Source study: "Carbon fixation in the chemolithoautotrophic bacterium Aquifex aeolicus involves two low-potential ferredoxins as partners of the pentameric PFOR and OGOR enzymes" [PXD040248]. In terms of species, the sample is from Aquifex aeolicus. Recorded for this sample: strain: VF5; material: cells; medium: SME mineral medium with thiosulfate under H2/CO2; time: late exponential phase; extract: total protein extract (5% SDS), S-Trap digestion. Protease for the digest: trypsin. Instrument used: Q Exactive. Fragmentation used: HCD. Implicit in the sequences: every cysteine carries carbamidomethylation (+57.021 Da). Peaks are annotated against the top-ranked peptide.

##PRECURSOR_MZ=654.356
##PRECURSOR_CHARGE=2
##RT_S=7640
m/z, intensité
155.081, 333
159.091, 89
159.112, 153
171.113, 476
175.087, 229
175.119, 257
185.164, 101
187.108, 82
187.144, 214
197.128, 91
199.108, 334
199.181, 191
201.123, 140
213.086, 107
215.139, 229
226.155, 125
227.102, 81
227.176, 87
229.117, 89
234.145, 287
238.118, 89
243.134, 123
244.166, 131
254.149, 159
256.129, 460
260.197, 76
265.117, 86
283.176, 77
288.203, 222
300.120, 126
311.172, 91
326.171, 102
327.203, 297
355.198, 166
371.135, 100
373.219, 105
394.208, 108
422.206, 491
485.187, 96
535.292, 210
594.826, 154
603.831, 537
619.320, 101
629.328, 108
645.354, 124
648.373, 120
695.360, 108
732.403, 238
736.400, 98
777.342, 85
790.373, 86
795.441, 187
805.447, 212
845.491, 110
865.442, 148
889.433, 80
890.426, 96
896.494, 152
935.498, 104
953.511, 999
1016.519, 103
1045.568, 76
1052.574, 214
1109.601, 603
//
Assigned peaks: 155.081 (int PG) | 171.113 (a2+) | 199.108 (b2+) | 199.181 (int LI-CO) | 227.176 (int LI) | 234.145 (y2+) | 238.118 (b3-H2O+) | 254.149 (int PGV) | 256.129 (b3+) | 311.172 (int PGVG) | 327.203 (a4+) | 355.198 (b4+) | 394.208 (b5-H2O+) | 422.206 (y4+) | 535.292 (y5+) | 594.826 (y12-H2O++) | 603.831 (y12++) | 645.354 (precursor-H2O++) | 648.373 (y6+) | 795.441 (y7+) | 896.494 (y8+) | 935.498 (y9-H2O+) | 953.511 (y9+) | 1052.574 (y10+) | 1109.601 (y11+)
Top candidate: TPGVGTFLIGMSK
ID confidence: firm
Runners-up: none
Chemical formula: C59H98N14O17S
Explained intensity: 59%
Bond coverage: 10 of 12
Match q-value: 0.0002
Protein: NADP-dependent oxidoreductase domain-containing protein (aq_323, O66660)
Residues: 298-310
Taxon: Aquifex aeolicus
Order not shown by the fragments: G10-M11, S12-K13